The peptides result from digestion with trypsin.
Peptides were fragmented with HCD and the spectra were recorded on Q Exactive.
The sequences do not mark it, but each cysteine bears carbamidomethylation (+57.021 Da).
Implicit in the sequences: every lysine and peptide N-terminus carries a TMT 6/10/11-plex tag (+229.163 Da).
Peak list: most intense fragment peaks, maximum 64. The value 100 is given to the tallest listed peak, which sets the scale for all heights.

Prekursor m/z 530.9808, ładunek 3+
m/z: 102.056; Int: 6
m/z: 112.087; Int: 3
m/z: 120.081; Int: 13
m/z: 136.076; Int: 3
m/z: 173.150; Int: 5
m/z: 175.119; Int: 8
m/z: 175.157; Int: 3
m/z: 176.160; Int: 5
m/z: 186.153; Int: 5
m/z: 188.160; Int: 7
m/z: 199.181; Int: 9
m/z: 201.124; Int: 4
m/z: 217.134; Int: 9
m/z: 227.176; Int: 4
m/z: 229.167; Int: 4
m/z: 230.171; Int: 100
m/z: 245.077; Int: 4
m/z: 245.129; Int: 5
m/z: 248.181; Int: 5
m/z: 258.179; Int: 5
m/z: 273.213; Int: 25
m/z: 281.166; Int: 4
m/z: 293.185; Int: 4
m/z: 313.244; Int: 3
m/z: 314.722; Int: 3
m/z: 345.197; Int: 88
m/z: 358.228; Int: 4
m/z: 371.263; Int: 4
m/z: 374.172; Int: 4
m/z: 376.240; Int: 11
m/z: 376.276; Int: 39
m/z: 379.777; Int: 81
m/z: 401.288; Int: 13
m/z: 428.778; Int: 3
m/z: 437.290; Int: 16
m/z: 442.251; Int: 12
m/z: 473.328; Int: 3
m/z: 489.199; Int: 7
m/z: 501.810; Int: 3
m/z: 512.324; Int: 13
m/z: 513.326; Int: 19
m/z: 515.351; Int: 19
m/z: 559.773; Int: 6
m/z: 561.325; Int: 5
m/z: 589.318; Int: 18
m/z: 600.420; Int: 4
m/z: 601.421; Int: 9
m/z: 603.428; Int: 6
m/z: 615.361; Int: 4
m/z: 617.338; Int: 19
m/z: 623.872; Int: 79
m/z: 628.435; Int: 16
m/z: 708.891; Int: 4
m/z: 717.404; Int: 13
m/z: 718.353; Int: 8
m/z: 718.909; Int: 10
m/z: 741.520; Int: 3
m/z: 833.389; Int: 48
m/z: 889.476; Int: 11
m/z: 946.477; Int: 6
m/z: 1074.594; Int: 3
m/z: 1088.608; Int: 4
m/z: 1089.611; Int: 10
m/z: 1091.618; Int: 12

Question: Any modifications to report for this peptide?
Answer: Negative.

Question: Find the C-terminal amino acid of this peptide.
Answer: Lysine (K).

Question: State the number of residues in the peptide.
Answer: Residue count: 9.

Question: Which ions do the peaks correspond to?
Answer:
| m/z | ion |
|---|---|
| 102.056 | immonium E |
| 112.087 | immonium R-NH3 |
| 120.081 | immonium F |
| 199.181 | internal LL-CO |
| 217.134 | internal PF-CO |
| 227.176 | internal LL |
| 230.171 | tag ion |
| 245.077 | internal ED |
| 245.129 | internal PF |
| 258.179 | y2-NH3^2+ |
| 314.722 | y3-NH3^2+ |
| 345.197 | b1 |
| 371.263 | y4-NH3^2+ |
| 374.172 | internal PFE |
| 376.276 | y1 |
| 379.777 | y4^2+ |
| 428.778 | y5-NH3^2+ |
| 437.290 | y5^2+ |
| 442.251 | b2 |
| 489.199 | internal PFED |
| 501.810 | y6^2+ |
| 515.351 | y2-NH3 |
| 561.325 | a3 |
| 589.318 | b3 |
| 615.361 | y8-NH3^2+ |
| 623.872 | y8^2+ |
| 628.435 | y3-NH3 |
| 741.520 | y4-NH3 |
| 833.389 | b5 |
| 946.477 | b6 |

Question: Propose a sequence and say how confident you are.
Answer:
1) DPFEDLLRK (99%)

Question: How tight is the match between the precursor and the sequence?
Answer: Using the theoretical m/z of 530.9800, one obtains an error of +1.4 ppm.

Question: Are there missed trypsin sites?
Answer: 1, after R8.

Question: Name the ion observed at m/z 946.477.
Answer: m/z 946.477 is b6: the first 6 residues (DPFEDL), charge 1+.

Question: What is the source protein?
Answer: DENN domain-containing protein 1A (Dennd1a, Q8K382), residues 977 to 985 (not unique: other genes encoding it, 1).